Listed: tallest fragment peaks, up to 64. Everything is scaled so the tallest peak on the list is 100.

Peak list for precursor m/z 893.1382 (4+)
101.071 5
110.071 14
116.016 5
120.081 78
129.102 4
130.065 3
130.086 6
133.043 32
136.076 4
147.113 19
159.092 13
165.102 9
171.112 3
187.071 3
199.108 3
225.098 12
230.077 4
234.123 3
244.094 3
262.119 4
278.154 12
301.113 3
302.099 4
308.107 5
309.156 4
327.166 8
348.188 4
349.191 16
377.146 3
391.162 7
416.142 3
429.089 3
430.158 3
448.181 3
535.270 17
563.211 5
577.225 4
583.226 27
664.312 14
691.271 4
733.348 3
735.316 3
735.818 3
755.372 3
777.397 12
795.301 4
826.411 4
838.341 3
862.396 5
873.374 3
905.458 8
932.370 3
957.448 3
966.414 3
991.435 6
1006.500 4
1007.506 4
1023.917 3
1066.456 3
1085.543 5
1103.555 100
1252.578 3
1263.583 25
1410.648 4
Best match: HSGWDPDHGGLFYFQDADNFC[Carbamidomethyl]PTQLEWAMK (prob. 99%)
Modified residues: carbamidomethylation on C21
Share of listed intensity explained: 87%
Source protein: N-acylglucosamine 2-epimerase (RENBP, P51606)
Organism: Homo sapiens
Peak assignments: y1 at 147.113, y2 at 278.154, y3 at 349.191, y4 at 535.270, y5 at 664.312, y6 at 777.397, y7 at 905.458, y8 at 1006.500, y9 at 1103.555, y10 at 1263.583, y11 at 1410.648, b2 at 225.098, b5 at 583.226, b7 at 795.301, b8 at 932.370, b13^2+ at 735.316, y1-H2O at 129.102, y1-NH3 at 130.086, y9-H2O at 1085.543, int GL at 171.112, int DA at 187.071, int PT at 199.108, int DN at 230.077, int NF-CO at 234.123, int QD at 244.094, int NF at 262.119, int ADN at 301.113, int DAD at 302.099, int FC[Carbamidomethyl] at 308.107, int PTQ-H2O at 309.156, int PTQ at 327.166, int DNF at 377.146, int FQD at 391.162, int DADN at 416.142, int QDAD at 430.158, int ADNF at 448.181, int PTQLEW at 755.372, imm. Q at 101.071, imm. H at 110.071, imm. F at 120.081, imm. C(cam) at 133.043, imm. Y at 136.076, imm. W at 159.092, b13^2+ isotope at 735.818, y8 isotope at 1007.506

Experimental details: Source organism: Homo sapiens. Recorded for this sample: clinical group: histologically normal; time: adult; material: platelets; extract: basic reversed-phase peptide fractionation; method: basic reversed-phase fractionation, LTQ Orbitrap Velos; fraction: 19. The data were collected using HCD fragmentation.